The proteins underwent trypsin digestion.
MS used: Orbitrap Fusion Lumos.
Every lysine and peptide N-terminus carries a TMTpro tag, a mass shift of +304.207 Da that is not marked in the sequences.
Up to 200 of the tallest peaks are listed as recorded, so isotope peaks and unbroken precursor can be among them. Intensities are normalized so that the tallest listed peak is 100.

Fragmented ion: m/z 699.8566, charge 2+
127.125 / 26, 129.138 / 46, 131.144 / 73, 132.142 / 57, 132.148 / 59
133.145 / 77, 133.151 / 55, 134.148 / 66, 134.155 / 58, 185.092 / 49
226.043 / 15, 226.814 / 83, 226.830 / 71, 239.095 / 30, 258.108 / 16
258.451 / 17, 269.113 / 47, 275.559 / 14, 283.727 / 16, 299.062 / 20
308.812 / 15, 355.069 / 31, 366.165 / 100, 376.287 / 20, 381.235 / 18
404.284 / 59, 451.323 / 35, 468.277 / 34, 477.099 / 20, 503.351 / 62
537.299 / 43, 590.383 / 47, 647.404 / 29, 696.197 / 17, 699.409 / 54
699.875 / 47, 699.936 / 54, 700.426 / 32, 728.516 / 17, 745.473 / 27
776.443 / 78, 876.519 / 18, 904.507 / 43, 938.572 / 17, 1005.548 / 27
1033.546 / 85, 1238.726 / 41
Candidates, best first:
1. VVSGEQEPSY | 0.99
Modified residues: only the fixed ones
Molecular formula: C55[13C]7H96N12[15N]2O22
Calculated monoisotopic mass: 1397.6999 Da
Share of listed intensity explained: 60%
Cleavages seen: 8 of 9
Measured neutral mass: 1397.699 Da
Stretches of unproven order: S9-Y10
Peak annotations:
- reporter ion, 127.125
- reporter ion, 129.138
- reporter ion, 131.144
- reporter ion, 132.142
- reporter ion, 132.148
- reporter ion, 133.145
- reporter ion, 133.151
- reporter ion, 134.148
- reporter ion, 134.155
- PS internal, 185.092
- EQ internal, 258.108
- y2, 269.113
- y3, 366.165
- a1, 376.287
- b1, 404.284
- b2, 503.351
- b3, 590.383
- b4, 647.404
- b5, 776.443
- b6, 904.507
- a7, 1005.548
- b7, 1033.546